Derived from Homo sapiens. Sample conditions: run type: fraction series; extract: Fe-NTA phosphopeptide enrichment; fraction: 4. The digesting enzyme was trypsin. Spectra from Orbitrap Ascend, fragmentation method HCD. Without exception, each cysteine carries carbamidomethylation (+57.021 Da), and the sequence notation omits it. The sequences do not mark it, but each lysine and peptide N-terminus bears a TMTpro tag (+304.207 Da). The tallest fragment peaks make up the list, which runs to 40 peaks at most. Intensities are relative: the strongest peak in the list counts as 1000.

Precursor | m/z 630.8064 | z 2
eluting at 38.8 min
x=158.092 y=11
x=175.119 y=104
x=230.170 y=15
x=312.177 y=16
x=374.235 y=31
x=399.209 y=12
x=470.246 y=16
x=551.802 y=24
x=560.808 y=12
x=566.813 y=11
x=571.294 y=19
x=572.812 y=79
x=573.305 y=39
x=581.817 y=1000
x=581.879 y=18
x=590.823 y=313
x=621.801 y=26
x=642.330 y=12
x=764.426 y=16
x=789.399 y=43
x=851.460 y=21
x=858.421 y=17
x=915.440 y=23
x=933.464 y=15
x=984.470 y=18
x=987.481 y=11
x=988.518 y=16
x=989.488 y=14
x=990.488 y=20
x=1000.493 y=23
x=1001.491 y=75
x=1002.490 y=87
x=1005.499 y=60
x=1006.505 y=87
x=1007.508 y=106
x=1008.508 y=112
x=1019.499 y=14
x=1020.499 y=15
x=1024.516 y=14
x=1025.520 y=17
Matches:
1. S[Phospho]FATASHR (secure)
Modified residues: phosphorylation on S1
Formula: C45[13C]7H83N14[15N]2O18P
Monoisotopic mass: 1259.5984 Da
Precursor mass error: -0.2 ppm
Share of listed intensity explained: 51%
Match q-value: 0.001
Protein's organism: Homo sapiens
Neutral mass: 1259.598 Da
Stretches of unproven order: none
Peaks accounted for: y1-NH3 158.092, y1 175.119, y2 312.177, y3 399.209, y4 470.246, y5 571.294, p-H3PO4^2+ 581.817, p-H2O^2+ 621.801, y6 642.330, b5-H3PO4 764.426, y7 789.399, b6-H3PO4 851.460, b7-H3PO4 988.518